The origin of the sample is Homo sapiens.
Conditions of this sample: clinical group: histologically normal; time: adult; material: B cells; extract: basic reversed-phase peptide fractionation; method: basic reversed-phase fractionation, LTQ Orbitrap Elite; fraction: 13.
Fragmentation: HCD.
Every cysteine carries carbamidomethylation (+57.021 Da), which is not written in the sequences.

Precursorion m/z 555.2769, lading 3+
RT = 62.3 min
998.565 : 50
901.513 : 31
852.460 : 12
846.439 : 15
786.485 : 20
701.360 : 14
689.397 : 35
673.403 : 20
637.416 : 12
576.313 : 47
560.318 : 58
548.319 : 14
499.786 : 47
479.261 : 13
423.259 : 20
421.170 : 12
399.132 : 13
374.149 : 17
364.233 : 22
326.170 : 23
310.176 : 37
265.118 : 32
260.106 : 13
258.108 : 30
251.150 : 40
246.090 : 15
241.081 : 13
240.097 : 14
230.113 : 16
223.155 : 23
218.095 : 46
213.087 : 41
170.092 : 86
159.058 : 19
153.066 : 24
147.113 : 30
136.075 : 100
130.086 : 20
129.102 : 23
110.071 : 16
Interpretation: NMQEYPDLIHIYK
Probability: 0.99
Lower-ranked matches: none found
Error: +0.8 ppm; Share of listed intensity explained: 79%; Stretches of unproven order: N1-M2, E4-Y5
Ions assigned: imm(H) at 110.07, y1-H2O at 129.10, y1-NH3 at 130.09, imm(Y) at 136.08, y1 at 147.11, internal PD at 213.09, a2 at 218.10, internal IH-CO at 223.16, internal QE-CO at 230.11, internal QE-H2O at 240.10, b2 at 246.09, internal IH at 251.15, internal QE at 258.11, internal MQ at 260.11, y2 at 310.18, internal PDL at 326.17, internal LIH at 364.23, b3 at 374.15, internal QEY at 421.17, y3 at 423.26, internal DLIH at 479.26, y8²⁺ at 499.79, y4 at 560.32, internal PDLIH at 576.31, y5 at 673.40, internal PDLIHI at 689.40, y11-NH3²⁺ at 701.36, y6 at 786.49, y7 at 901.51, y8 at 998.57